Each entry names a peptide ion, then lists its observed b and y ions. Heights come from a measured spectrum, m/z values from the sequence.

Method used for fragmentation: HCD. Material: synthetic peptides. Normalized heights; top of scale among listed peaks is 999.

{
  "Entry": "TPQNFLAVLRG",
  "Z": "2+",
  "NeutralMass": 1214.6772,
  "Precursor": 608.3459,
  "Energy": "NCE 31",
  "mzs": [557.8220, 889.5254, 515.3300, 628.4141, 1017.5840, 775.4825, 444.2929, 199.1077, 345.2245, 441.2092, 588.2776, 232.1404, 871.4672, 327.1663, 509.2956],
  "intensities": [999, 679, 549, 509, 350, 290, 190, 170, 140, 130, 120, 70, 60, 50, 50],
  "label": ["y10(2+)", "y8", "y5", "y6", "y9", "y7", "y4", "b2", "y3", "b4", "b5", "y2", "b8", "b3", "y9(2+)"]
}

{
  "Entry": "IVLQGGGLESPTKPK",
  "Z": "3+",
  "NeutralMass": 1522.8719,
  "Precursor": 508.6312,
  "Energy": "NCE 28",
  "mzs": [656.3670, 213.1598, 535.7957, 599.8250, 657.3930, 705.9012, 1070.5841, 570.3610, 244.1656, 786.4356, 285.6841, 329.2001, 625.3668, 326.2438, 147.1128, 473.3082, 507.2849, 738.4509, 1013.5626, 372.2605, 454.3024, 867.4935, 956.5411],
  "intensities": [999, 350, 250, 230, 230, 190, 170, 150, 140, 70, 60, 50, 40, 30, 20, 20, 20, 20, 20, 10, 10, 10, 10],
  "label": ["y13(2+)", "b2", "y11(2+)", "y12(2+)", "y6", "y14(2+)", "y11", "y5", "y2", "y7", "y5(2+)", "y6(2+)", "b7", "b3", "y1", "y4", "y10(2+)", "b8", "y10", "y3", "b4", "b9", "y9"]
}

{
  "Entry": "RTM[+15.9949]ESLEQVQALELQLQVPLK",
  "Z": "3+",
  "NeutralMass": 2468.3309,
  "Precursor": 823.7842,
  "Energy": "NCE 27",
  "mzs": [357.2496, 645.3113, 991.4513, 825.5193, 456.3181, 766.3747, 1067.6459, 938.6033, 147.1128, 545.7635, 584.3766, 943.4880, 1090.5198, 496.2293, 609.7928, 697.4607, 701.8534, 863.3928, 1251.7671, 1289.6155, 822.9167, 1180.7300, 1218.5784, 1402.6995, 432.2000],
  "intensities": [999, 749, 583, 416, 333, 333, 333, 291, 250, 250, 250, 250, 250, 208, 208, 208, 208, 208, 208, 208, 166, 166, 166, 166, 125],
  "label": ["y3", "b11(2+)", "b8", "y7", "y4", "b13(2+)", "y9", "y8", "y1", "b9(2+)", "y5", "b16(2+)", "b9", "b8(2+)", "b10(2+)", "y6", "b12(2+)", "b7", "y11", "b11", "b14(2+)", "y10", "b10", "b12", "b7(2+)"]
}

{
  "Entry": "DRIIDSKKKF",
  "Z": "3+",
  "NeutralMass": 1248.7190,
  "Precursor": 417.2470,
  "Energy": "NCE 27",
  "mzs": [319.2052, 613.3304, 166.0863, 542.8273, 385.2194, 422.2762, 498.3035, 478.7798, 272.1353, 294.1812, 828.4574, 275.6892, 637.4032, 700.3624, 752.4301],
  "intensities": [999, 590, 115, 115, 98, 82, 82, 49, 33, 33, 33, 16, 16, 16, 16],
  "label": ["y5(2+)", "b5", "y1", "b9(2+)", "b3", "y3", "b4", "b8(2+)", "b2", "y2", "b7", "y4(2+)", "y5", "b6", "y6"]
}

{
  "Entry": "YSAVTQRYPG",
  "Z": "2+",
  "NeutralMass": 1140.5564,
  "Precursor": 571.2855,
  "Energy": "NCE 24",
  "mzs": [721.3628, 173.0921, 969.4789, 891.4683, 820.4312, 251.1026, 322.1397, 620.3151, 421.2082, 978.5003, 492.2565, 485.2431, 806.4155, 446.2378, 336.1554, 403.7114, 361.1850, 533.7695, 489.7538, 410.7192, 522.2559, 650.3144],
  "intensities": [999, 549, 410, 390, 330, 290, 270, 210, 190, 160, 120, 110, 100, 80, 70, 70, 50, 50, 40, 30, 30, 10],
  "label": ["y6", "y2", "b8", "y8", "y7", "b2", "b3", "y5", "b4", "y9", "y4", "b8(2+)", "b7", "y8(2+)", "y3", "b7(2+)", "y6(2+)", "b9(2+)", "y9(2+)", "y7(2+)", "b5", "b6"]
}

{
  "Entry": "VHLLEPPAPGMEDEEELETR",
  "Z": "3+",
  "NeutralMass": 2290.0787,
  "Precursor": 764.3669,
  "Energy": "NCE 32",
  "mzs": [592.3453, 717.8063, 350.2187, 1020.4480, 857.4880, 237.1346, 276.1666, 1149.4906, 1337.5526, 905.4211, 776.3785, 1434.6053, 689.3981, 463.3027, 518.2933, 647.3359, 405.2092, 850.3776, 345.2027, 1280.5311, 175.1190, 887.4036, 1011.5622, 393.7291, 758.3610, 429.2476, 506.2847, 1505.6425, 296.6763, 786.4509, 477.7740, 753.3248, 801.8513, 1602.6952],
  "intensities": [999, 839, 490, 440, 400, 370, 340, 320, 300, 290, 280, 250, 240, 230, 230, 230, 180, 160, 140, 130, 90, 80, 70, 50, 50, 30, 30, 30, 20, 20, 10, 10, 10, 10],
  "label": ["b5", "y12(2+)", "b3", "y8", "b8", "b2", "y2", "y9", "y11", "y7", "y6", "y12", "b6", "b4", "y4", "y5", "y3", "y15(2+)", "b6(2+)", "y10", "y1", "b16(2+)", "b10", "b7(2+)", "b14(2+)", "b8(2+)", "b10(2+)", "y13", "b5(2+)", "b7", "b9(2+)", "y13(2+)", "y14(2+)", "y14"]
}

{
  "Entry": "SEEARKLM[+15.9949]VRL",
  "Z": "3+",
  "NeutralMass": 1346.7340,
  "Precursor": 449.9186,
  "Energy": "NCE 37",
  "mzs": [566.3370, 217.0819, 501.8157, 630.8583, 387.2714, 647.3909, 701.3577, 288.2030, 466.2971, 775.4858, 132.1019, 346.1245, 407.7245],
  "intensities": [999, 631, 447, 368, 237, 131, 131, 79, 79, 79, 53, 53, 53],
  "label": ["y9(2+)", "b2", "y8(2+)", "y10(2+)", "y3", "y5", "b6", "y2", "y7(2+)", "y6", "y1", "b3", "b7(2+)"]
}